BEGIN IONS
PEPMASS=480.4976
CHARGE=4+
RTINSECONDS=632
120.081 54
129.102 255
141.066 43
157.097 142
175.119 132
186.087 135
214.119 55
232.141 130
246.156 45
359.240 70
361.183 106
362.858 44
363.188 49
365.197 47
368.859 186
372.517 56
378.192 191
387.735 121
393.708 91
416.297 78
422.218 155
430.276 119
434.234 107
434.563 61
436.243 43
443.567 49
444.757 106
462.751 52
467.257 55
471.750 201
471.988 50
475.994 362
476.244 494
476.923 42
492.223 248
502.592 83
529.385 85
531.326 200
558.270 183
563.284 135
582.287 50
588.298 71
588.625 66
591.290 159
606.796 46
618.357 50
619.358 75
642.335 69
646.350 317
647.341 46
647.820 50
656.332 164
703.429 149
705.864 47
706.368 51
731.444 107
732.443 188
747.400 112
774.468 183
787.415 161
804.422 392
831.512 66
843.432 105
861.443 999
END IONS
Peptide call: QREYNRREPVVMEGR
Assignment confidence: 99%
PTMs: none
Molecular formula: C79H131N29O25S
Calculated mass: 1917.9592 Da
Precursor mass error: +1.1 ppm
Bond coverage: 7 of 14
Protein match: Cytidylate kinase (cmk, B2UPF4)
Residues: 114-128
Protein's organism: Akkermansia muciniphila
Precursor neutral mass: 1917.961 Da
Residues whose order the peaks leave open: Q1-E3, Y4-E8, P9-V10
Peak annotations:
175.119 y1
232.141 y2
361.183 y3
378.192 b8(3+)
443.567 b10(3+)
475.994 prec-H2O(4+)
476.244 prec-NH3(4+)
492.223 y4
502.592 y12(3+)
558.270 b8-NH3(2+)
563.284 b13(3+)
582.287 b14(3+)
591.290 y5
606.796 b9-NH3(2+)
656.332 b10-NH3(2+)
705.864 b11-NH3(2+)
706.368 b11-NH3(2+)+i
787.415 y7
Looks chimeric with: VGGTDTAIAR, 2+, precursor 480.76. Ions: b2 157.097, b3 214.119, y2 246.156, y3 359.240, y4 430.276, y5 531.326, y6 646.350, y7 747.400, y8 804.422, y9 861.443

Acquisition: Source species: Akkermansia muciniphila ATCC BAA-835. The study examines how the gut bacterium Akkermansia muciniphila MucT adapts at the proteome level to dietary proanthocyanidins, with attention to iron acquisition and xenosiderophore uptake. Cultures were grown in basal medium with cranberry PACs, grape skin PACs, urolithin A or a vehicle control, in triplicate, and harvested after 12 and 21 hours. Recorded for this sample: strain: MucT (ATCC BAA-835); material: cells; medium: basal medium; treatment: vehicle control; time: 21 h. Protein cleavage by trypsin. The instrument was Orbitrap Exploris 480, and the fragmentation method was HCD.